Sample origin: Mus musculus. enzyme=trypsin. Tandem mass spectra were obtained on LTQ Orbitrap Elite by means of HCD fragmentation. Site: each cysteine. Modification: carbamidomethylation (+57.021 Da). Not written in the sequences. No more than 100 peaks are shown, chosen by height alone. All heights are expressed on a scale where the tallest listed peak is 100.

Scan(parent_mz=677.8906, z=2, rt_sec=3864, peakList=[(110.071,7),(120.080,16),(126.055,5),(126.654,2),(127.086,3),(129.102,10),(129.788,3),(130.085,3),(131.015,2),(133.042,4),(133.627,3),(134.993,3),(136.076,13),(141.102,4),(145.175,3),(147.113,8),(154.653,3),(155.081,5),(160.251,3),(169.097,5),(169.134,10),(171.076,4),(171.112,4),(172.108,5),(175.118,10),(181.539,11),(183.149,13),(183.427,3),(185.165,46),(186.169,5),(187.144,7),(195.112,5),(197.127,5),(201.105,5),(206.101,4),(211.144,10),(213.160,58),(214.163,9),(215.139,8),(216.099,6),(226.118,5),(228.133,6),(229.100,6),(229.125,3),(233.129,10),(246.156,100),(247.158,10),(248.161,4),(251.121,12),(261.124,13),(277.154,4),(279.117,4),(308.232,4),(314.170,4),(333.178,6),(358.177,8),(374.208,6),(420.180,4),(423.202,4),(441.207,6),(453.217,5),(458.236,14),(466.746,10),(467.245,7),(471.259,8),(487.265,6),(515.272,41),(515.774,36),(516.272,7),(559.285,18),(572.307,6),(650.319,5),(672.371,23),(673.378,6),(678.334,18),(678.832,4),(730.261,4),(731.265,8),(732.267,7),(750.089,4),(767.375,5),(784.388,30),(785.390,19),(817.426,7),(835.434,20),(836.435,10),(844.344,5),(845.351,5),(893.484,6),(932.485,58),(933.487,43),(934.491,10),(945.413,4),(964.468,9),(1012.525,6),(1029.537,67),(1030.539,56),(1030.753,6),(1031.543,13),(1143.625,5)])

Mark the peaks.
y1 (175.118); y2 (246.156); y4 (458.236); y5 (559.285); y6 (672.371); y7 (835.434); y8 (932.485); y8++ (466.746); y9 (1029.537); y9++ (515.272); b2 (213.160); y4-NH3 (441.207); y7-H2O (817.426); b3-H2O (308.232); a2 (185.165); internal-LP-CO (183.149); internal-LT-CO (187.144); internal-PP (195.112); internal-LT-H2O (197.127); internal-LP (211.144); internal-LT (215.139); internal-PY-CO (233.129); internal-PY (261.124); internal-YL (277.154); internal-PPY (358.177); internal-PYL (374.208); internal-LPPY (471.259); internal-PPYLT (572.307); Y immonium (136.076); a2 isotope (186.169); b2 isotope (214.163); y2 isotope (247.158); y2 2nd isotope (248.161); y8++ isotope (467.245); y9++ isotope (515.774); y9++ 2nd isotope (516.272); y6 isotope (673.378); y7 isotope (836.435); y8 isotope (933.487); y8 2nd isotope (934.491); y9 isotope (1030.539); y9 2nd isotope (1031.543)

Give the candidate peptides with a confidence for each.
LVLPPYLTPDAR
Confidence in the match: confident